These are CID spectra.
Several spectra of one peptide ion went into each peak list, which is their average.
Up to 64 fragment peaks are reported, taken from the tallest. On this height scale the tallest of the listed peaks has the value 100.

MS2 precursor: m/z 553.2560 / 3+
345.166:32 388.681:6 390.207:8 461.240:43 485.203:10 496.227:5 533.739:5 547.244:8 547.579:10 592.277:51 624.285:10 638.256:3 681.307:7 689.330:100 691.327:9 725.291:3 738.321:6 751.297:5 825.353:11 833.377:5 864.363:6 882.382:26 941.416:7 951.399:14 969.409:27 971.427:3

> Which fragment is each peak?
- y3 +QSR, 390.207
- y4 +A, 461.240
- y5 +M, 592.277
- y6 +P, 689.330
- y6^2+, 345.166
- y7^2+ +S, 388.681
- y8 +G, 833.377
- b4, 496.227
- b6 +GA, 624.285
- b7 +G, 681.307
- b8 +G, 738.321
- b9 +S, 825.353
- b10 +G, 882.382
- b11 +S, 969.409
- b11^2+, 485.203
- b12^2+ +P, 533.739
- b10-H2O, 864.363
- b11-H2O, 951.399
- a11, 941.416
- parent-H2O^3+, 547.244
- parent-NH3^3+, 547.579

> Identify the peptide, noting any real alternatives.
LMNHGAGGSGSPMAQSR, 99%

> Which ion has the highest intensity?
The peak at m/z 689.330 belongs to y6, i.e. the last 6 residues (PMAQSR), charge 1+.

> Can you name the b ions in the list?
b4, b6, b7, b8, b9, b10, b11 and b12.

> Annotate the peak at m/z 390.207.
The peak at m/z 390.207 is the ion y3, which here means the last 3 residues (QSR), charge 1+.